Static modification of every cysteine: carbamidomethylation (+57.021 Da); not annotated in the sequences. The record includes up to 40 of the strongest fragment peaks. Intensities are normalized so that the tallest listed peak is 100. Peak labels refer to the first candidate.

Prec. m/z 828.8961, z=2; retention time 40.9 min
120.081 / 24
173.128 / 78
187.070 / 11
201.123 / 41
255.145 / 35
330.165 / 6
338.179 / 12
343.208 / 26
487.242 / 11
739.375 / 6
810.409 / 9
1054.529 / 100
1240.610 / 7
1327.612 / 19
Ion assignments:
| m/z | ion |
|---|---|
| 338.179 | y2 +YR |
| 739.375 | y6 |
| 810.409 | y7 +A |
| 1054.529 | y9 +PF |
| 1240.610 | y11 +GE |
| 1327.612 | y12 +S |
| 201.123 | b2 +SL |
| 330.165 | b3 +E |
| 173.128 | a2 |
| 187.070 | GE internal |
| 120.081 | imm(F) |
ID: SLESGEPFASGKEYR, secure, 99%
Formula: C72H109N19O26
Cleavages seen: 7 of 14
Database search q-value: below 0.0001
Stretches of unproven order: S1-L2, G5-E6, P7-F8, S10-E13, Y14-R15

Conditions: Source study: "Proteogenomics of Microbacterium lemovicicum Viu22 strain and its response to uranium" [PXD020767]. The sample material stems from Microbacterium sp. LEw-1055. Conditions of this sample: strain: Viu22. Digestion of the proteins employed trypsin. Source instrument: Q Exactive HF.